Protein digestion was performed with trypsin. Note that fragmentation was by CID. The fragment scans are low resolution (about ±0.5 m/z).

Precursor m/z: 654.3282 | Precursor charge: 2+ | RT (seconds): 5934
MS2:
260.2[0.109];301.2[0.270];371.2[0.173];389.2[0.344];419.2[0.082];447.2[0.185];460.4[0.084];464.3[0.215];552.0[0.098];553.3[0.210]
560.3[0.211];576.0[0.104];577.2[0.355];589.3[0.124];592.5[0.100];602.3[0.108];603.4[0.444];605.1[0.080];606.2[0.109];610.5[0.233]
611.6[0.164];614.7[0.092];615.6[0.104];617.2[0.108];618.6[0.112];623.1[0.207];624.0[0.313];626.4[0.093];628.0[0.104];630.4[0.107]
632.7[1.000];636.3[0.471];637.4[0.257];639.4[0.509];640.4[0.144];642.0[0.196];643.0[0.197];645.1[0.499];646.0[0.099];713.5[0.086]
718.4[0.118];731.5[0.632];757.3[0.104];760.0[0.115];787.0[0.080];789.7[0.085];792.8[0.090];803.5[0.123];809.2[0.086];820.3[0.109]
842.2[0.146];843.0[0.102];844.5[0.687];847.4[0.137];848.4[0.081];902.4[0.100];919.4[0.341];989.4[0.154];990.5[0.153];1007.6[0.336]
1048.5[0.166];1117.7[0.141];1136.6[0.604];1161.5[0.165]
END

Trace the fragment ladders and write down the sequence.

A precursor at m/z 654.3282 with charge 2+ means a neutral mass of 1306.642 Da.

y ions: C-terminus first, starting mass water plus a proton (19.018):
y2 260.2: +241.2 = a mass that would fit K/Q + L/I
y3 389.2: +129.0 = E
y5 603.4: +214.2 = a mass that would fit D + V, or L/I + T
y6 731.5: +128.1 = K/Q
y7 844.5: +113.0 = L/I
y8 1007.6: +163.1 = Y
y9 1136.6: +129.0 = E
Delta (MH+ - last y): 171.0 = a mass that would fit G + N

b series, N-terminal residue first, counted from a proton (1.007):
b2 301.2: +300.2 = a mass that would fit H + Y, or N + W
b3 464.3: +163.1 = Y
b4 577.2: +112.9 = L/I
b6 820.3: +243.1 = a mass that would fit D + K/Q, or E + N, or G + W, or R + S
b7 919.4: +99.1 = V
b8 1048.5: +129.1 = E
b9 1161.5: +113.0 = L/I
Remaining mass between the last b ion and MH+ - H2O: 128.1 = K/Q

b 820.3 plus y 603.4 differs from the neutral mass plus two protons by 115.0 = D

Reading, N- to C-terminus: [171.0 Da]EYL(K/Q)DVEL(K/Q) (unresolved stretches are given as masses). L is written for L/I.

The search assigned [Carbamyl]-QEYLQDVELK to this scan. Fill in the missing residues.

The gap of 171.0 is [Carbamyl]-Q, calculated 171.064.
The peptide's calculated mass is 1306.640 Da.

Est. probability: 90%
Interpreted peaks: 844.5 [y7]; 731.5 [y6]; 1136.6 [y9]; 645.1 [precursor-H2O++]; 603.4 [y5]; 577.2 [b4]; 389.2 [y3]; 919.4 [b7]; 1007.6 [y8]; 301.2 [b2]; 464.3 [b3]; 560.3 [b4-NH3]; 447.2 [b3-NH3]; 371.2 [y3-H2O]; 1048.5 [b8]; 1161.5 [b9]; 820.3 [b6]; 260.2 [y2]; 902.4 [b7-NH3]